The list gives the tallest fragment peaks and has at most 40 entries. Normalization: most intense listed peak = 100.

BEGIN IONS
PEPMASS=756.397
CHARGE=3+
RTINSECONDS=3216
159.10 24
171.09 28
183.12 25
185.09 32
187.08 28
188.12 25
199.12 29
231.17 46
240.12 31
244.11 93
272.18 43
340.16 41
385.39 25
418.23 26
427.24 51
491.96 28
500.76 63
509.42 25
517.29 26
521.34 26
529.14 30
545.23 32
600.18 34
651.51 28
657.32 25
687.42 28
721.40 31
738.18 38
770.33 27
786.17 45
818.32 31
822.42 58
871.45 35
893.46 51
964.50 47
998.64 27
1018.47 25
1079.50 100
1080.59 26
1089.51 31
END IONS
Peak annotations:
159.10	b1
244.11	a2
272.18	b2
521.34	y4
545.23	b10^2+
687.42	b6
721.40	y6
770.33	b7-18
822.42	y7
871.45	b8-18
893.46	y8
964.50	y9
998.64	y19^2+
1018.47	b9
1079.50	y10
1080.59	y10 isotope
1089.51	b10
Peptide call: (+57.02)-TLKGETTTEAVDAATAEKVFK
How sure: 0.80
Competing matches: -

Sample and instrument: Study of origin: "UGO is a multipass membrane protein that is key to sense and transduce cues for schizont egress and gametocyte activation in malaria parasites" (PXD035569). Sample: Plasmodium berghei ANKA. The study examines how the guanylyl cyclase GCα is regulated in Plasmodium berghei, identifying membrane cofactors UGO and SLF needed for schizont egress and gametocyte stimulation. Co-immunoprecipitations from purified gametocytes were analysed by mass spectrometry to find GCα interaction partners. Sample details: strain: ANKA; material: purified gametocytes; extract: co-immunoprecipitation, on-bead trypsin digest. Protease used: trypsin. Instrument | Orbitrap Fusion Lumos. Fragment tolerance: 0.5 m/z.